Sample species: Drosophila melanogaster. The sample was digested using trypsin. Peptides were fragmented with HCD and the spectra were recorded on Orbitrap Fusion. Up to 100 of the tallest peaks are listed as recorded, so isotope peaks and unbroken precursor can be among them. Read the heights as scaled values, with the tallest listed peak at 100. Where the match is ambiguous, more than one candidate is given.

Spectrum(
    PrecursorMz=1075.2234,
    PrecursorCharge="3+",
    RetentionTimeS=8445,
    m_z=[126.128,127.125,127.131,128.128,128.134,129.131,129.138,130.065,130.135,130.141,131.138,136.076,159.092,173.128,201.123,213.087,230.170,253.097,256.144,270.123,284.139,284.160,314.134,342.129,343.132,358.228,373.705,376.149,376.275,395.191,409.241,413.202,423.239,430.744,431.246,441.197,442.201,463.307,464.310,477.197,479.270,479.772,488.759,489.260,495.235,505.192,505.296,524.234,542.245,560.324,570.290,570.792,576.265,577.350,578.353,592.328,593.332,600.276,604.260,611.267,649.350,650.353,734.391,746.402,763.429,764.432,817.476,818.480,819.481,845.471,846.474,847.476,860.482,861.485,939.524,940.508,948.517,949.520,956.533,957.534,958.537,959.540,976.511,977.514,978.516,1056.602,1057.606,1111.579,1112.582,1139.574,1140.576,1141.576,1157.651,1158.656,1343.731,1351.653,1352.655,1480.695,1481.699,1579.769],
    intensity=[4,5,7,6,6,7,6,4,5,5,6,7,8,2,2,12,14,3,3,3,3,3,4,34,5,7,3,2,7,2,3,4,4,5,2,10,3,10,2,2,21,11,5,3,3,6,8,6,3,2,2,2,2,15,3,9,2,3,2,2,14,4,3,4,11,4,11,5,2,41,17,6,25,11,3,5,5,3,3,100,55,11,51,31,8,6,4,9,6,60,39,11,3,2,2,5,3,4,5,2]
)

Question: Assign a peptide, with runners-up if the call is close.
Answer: (tmt)-QFSGPVMYPDEVTSLWTVPPWNSK(tmt), confident

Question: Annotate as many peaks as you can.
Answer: 957.534: y6, 1139.574: b8, 958.537: y6 isotope, 976.511: b7, 845.471: b6, 1140.576: b8 isotope, 342.129: internal PDE, 977.514: b7 isotope, 860.482: y5, 479.270: y6++, 846.474: b6 isotope, 577.350: y3, 649.350: b4, 230.170: cleaved tag, 213.087: internal PD, 763.429: y4, 861.485: y5 isotope, 959.540: y6 2nd isotope, 479.772: y6++ isotope, 817.476: a6, 1141.576: b8 2nd isotope, 463.307: y2, 441.197: internal PDEV, 1111.579: a8, 592.328: b3, 159.092: immonium W, 978.516: b7 2nd isotope, 505.296: b2, 127.131: tag reporter, 376.275: y1, 129.131: tag reporter, 358.228: b1, 136.076: immonium Y, 847.476: b6 2nd isotope, 128.134: tag reporter, 1112.582: a8 isotope, 129.138: tag reporter, 128.128: tag reporter, 505.192: internal YPDE, 131.138: tag reporter, 1056.602: y7, 130.135: tag reporter, 430.744: y5++, 948.517: a7, 130.141: tag reporter, 127.125: tag reporter, 940.508: y6-NH3, 818.480: a6 isotope, 343.132: internal PDE isotope, 1351.653: b10, 1481.699: b11 isotope, 1480.695: b11, 764.432: y4 isotope, 126.128: tag reporter, 746.402: b5, 1057.606: y7 isotope, 650.353: b4 isotope, 578.353: y3 isotope, 542.245: internal PDEVT, 1157.651: y8, 939.524: y6-H2O, 495.235: internal PPWN, 284.139: internal PW, 373.705: y4-NH3++, 949.520: a7 isotope, 1352.655: b10 isotope, 442.201: internal PDEV isotope, 256.144: internal PW-CO, 593.332: b3 isotope, 464.310: y2 isotope, 431.246: y5++ isotope, 1579.769: b12, 201.123: internal VT, 1343.731: y9, 1158.656: y8 isotope, 376.149: internal YPD, 560.324: y3-NH3, 819.481: a6 2nd isotope, 173.128: internal VT-CO

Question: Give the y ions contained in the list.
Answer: y1, y2, y3, y4, y5, y6, y7, y8 and y9.

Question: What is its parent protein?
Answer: Complex I-49kD (ND-49, Q9V4E0), residues 51 to 74.